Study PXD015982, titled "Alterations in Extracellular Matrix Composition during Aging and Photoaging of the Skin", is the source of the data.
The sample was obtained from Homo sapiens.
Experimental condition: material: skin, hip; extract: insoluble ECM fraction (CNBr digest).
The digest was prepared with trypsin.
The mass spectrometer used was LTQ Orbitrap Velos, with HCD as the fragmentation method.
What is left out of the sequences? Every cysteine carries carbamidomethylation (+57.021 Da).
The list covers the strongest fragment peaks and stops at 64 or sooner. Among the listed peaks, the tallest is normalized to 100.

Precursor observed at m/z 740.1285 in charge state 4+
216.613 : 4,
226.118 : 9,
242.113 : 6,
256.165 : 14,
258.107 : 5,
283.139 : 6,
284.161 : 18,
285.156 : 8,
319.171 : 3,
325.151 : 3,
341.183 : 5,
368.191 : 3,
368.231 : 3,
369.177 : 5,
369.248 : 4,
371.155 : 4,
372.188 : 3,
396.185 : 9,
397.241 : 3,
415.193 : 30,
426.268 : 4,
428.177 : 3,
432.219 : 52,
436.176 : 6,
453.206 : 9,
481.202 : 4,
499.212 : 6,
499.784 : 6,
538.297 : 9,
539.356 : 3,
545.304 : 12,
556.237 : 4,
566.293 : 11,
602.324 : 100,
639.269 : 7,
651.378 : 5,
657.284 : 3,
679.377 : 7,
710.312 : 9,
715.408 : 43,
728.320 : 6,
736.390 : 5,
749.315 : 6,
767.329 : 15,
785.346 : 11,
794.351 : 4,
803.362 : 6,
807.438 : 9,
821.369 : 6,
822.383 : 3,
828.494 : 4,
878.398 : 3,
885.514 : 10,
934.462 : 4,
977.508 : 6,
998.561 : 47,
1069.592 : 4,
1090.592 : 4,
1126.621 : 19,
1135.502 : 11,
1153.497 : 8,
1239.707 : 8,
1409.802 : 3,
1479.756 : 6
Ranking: {"GPSGEAGTAGPP[Oxidation]GTP[Oxidation]GPQGLLGAP[Oxidation]GILGLP[Oxidation]GSR": "moderate, 65%"}
Peak assignments: 319.171 = y_3; 432.219 = y_4; 216.613 = y_4++; 545.304 = y_5; 602.324 = y_6; 715.408 = y_7; 828.494 = y_8; 885.514 = y_9; 998.561 = y_10; 499.784 = y_10++; 1069.592 = y_11; 1126.621 = y_12; 1239.707 = y_13; 1409.802 = y_15; 242.113 = b_3; 428.177 = b_5; 499.212 = b_6; 556.237 = b_7; 657.284 = b_8; 728.320 = b_9; 785.346 = b_10; 1153.497 = b_14; 415.193 = y_4-NH3; 481.202 = b_6-H2O; 639.269 = b_8-H2O; 710.312 = b_9-H2O; 767.329 = b_10-H2O; 1135.502 = b_14-H2O; 226.118 = int. PQ; 258.107 = int. GEA; 283.139 = int. GPQ; 284.161 = int. P[Oxidation]GI; 325.151 = int. GPP[Oxidation]G; 341.183 = int. GLP[Oxidation]G; 369.177 = int. PP[Oxidation]GT; 371.155 = int. PSGE; 396.185 = int. P[Oxidation]GPQ; 397.241 = int. P[Oxidation]GIL; 453.206 = int. P[Oxidation]GPQG; 566.293 = int. P[Oxidation]GPQGL